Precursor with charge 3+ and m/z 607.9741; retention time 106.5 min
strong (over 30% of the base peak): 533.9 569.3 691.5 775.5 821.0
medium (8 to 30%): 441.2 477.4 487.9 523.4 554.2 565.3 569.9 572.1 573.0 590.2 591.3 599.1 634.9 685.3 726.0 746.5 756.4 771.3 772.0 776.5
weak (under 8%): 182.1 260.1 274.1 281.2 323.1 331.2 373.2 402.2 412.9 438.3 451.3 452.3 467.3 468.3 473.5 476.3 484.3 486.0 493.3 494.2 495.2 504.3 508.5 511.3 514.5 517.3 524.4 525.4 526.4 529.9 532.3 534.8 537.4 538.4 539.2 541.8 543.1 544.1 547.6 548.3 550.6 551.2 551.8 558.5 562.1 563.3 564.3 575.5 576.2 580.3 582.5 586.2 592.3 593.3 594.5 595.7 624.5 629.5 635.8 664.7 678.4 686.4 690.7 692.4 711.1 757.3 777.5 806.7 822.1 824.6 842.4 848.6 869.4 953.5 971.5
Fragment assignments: {"182.1": "y1 +Y", "281.2": "y2 +V", "441.2": "y3 +C[+57.0215]", "554.2": "y4 +L", "685.3": "y5 +M", "756.4": "y6 +A", "869.4": "y7 +I", "523.4": "b2 +[+304.2071]-FA", "624.5": "b3 +T", "953.5": "b6 +AEE", "477.4": "b6(2+)", "533.9": "b7(2+) +I", "569.3": "b8(2+) +A", "634.9": "b9(2+) +M", "691.5": "b10(2+) +L", "771.3": "b11(2+) +C[+57.0215]", "821.0": "b12(2+) +V", "524.4": "b2 isotope", "686.4": "y5 isotope", "757.3": "y6 isotope"}
Best candidate: [+304.2071]-FATAEEIAMLC[+57.0215]VY [probable]
Mods: a TMTpro tag on the N-terminus and carbamidomethylation on C11
Chemical formula: C76[13C]7H129N15[15N]2O24S2
Precursor error: -0.5 ppm
Intensity explained: 40%
Species: Homo sapiens
Neutral mass: 1820.900 Da
Order not fixed by the main ion series: F1-A2, A4-E6

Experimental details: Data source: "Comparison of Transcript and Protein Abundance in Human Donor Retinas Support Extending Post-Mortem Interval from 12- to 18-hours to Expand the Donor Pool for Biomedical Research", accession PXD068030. organism=Homo sapiens. The sample: material: retina (macular punch inferior to fovea); mixed in multiplex: post-mortem interval 12 h and 18 h, 7 donors; fraction: high pH fraction 26% acetonitrile. Digestion: trypsin. Recorded with CID fragmentation (instrument: Orbitrap Eclipse). The fragment scans are low resolution (about ±0.5 m/z).